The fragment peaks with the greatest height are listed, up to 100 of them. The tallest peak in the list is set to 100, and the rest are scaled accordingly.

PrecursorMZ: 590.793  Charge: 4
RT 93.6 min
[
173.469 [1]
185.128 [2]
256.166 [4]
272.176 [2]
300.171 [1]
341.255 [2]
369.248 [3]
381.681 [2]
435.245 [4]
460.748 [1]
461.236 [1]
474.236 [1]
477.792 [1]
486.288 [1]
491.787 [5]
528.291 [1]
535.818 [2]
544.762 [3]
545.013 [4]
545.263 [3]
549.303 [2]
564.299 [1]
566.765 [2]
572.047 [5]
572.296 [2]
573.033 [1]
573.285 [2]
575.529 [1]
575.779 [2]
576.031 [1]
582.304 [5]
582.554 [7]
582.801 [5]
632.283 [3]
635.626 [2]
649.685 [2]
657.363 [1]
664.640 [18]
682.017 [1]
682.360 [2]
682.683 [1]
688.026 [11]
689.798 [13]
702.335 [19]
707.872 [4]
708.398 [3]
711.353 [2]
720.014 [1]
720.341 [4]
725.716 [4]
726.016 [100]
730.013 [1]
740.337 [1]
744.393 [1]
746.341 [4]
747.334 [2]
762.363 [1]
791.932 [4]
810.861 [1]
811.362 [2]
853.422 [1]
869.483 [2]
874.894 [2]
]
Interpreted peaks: {"y9^2": 566.77, "y10^2": 632.28, "y11^2": 689.80, "y12^2": 746.34, "y13^2": 810.86, "y14^2": 874.89, "y15^3": 635.63, "y16^3": 664.64, "y17^3": 702.34, "y18^3": 726.02, "y18^4": 544.76, "y19^4": 573.03, "b2": 185.13, "b3": 256.17, "b4": 369.25, "b8": 869.48, "b8^2": 435.25, "b9^2": 491.79, "b10^2": 549.30, "a4": 341.26, "y18^4+i": 545.01, "y18^4+2i": 545.26, "y19^4+i": 573.29, "y13^2+i": 811.36}
Putative peptide: ALAISRQEIDMEDEEADLRR, 0.99
PTMs: none | Calculated mass: 2359.1438 Da | Cleavages seen: 11 of 19 | Residues the ladder does not order: E12-R20

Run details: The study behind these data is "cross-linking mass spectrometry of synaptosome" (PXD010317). The sample comes from Mus musculus. Recorded for this sample: run type: fraction series; strain: C57BL/6; material: hippocampus; extract: synaptosome fraction; treatment: DSSO cross-linking; fraction: SCX fraction 17. The sample was digested using trypsin. The instrument in this experiment was LTQ Orbitrap Elite; ions were fragmented by CID.